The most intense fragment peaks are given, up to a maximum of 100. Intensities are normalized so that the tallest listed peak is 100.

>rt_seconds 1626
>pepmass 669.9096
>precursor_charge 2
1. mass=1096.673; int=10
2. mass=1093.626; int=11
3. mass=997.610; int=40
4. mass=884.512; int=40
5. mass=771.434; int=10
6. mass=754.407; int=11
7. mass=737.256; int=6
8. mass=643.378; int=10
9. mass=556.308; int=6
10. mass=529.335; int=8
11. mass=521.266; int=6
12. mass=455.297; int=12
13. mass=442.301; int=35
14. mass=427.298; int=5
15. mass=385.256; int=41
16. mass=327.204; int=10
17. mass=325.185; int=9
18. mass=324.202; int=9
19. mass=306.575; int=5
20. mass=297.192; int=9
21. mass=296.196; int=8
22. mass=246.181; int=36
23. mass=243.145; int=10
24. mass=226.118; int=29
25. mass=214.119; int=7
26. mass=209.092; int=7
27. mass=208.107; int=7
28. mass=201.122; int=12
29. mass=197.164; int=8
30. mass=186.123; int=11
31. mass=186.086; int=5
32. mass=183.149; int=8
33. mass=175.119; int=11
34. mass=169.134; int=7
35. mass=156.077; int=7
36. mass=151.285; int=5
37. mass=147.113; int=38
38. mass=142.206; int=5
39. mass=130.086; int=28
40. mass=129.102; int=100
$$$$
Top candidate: KNVLLQNSPVVK
Probability correct: 99%
Alternatives: n/a
Elemental formula: C60H107N17O17 | Monoisotopic mass: 1337.8031 Da | Precursor mass error: +1.2 ppm | Matched intensity: 75% | Bond coverage: 9 of 11 | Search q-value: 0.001 | Source protein: Aminopeptidase P (APP, A0A144A2H0) | Location: 459-470 | Organism: Plasmodium falciparum | Neutral mass: 1337.805 Da | Order taken from the database: K1-N2, P9-V10
Fragment annotation:
129.102 y1-H2O
130.086 y1-NH3
147.113 y1
186.123 int(NV-CO)
214.119 int(NV)
226.118 b2-NH3
243.145 b2
246.181 y2
296.196 int(PVV)
324.202 b3-H2O
325.185 b3-NH3
327.204 int(NVL)
442.301 y4
455.297 b4
529.335 y5
643.378 y6
754.407 y7-NH3
771.434 y7
884.512 y8
997.610 y9
1093.626 b10
1096.673 y10

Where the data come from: The sample under study is from Plasmodium falciparum 3D7. The digesting enzyme was trypsin. Spectra were acquired on Q Exactive HF.